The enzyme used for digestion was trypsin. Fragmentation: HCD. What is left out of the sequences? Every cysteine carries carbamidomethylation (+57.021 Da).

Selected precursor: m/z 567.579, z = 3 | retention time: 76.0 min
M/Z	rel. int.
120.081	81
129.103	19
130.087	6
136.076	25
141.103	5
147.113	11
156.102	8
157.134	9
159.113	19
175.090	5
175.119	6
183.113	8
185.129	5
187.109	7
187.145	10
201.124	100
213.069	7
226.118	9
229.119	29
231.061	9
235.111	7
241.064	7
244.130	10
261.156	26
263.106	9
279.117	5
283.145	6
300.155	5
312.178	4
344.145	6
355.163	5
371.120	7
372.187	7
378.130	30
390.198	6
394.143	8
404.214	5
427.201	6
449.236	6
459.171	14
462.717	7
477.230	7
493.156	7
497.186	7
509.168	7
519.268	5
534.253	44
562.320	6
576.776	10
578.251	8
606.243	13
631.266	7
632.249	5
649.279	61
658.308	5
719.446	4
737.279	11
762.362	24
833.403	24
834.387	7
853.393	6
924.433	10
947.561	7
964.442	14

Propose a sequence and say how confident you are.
{"DIDDFMMALDGSENK": 0.99}

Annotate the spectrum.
{"immonium F": 120.081, "y1-H2O": 129.103, "y1-NH3": 130.087, "y1": 147.113, "int AL-CO": 157.134, "int AL": 185.129, "a2": 201.124, "b2": 229.119, "int DD": 231.061, "y2-NH3": 244.130, "y2": 261.156, "int FM": 279.117, "int ALD": 300.155, "b3": 344.145, "y3-H2O": 372.187, "int DDF": 378.130, "y3": 390.198, "int DFM": 394.143, "b4": 459.171, "y4": 477.230, "int DDFM": 509.168, "y5": 534.253, "b5": 606.243, "y6-H2O": 631.266, "y6-NH3": 632.249, "y6": 649.279, "b6": 737.279, "y7": 762.362, "y8": 833.403, "y9": 964.442}

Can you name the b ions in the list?
b2, b3, b4, b5 and b6.

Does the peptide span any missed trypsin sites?
No.

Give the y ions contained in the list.
y1, y2, y3, y4, y5, y6, y7, y8 and y9.

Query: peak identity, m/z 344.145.
The peak at m/z 344.145 comes from b3, that is, the first 3 residues (DID), charge 1+.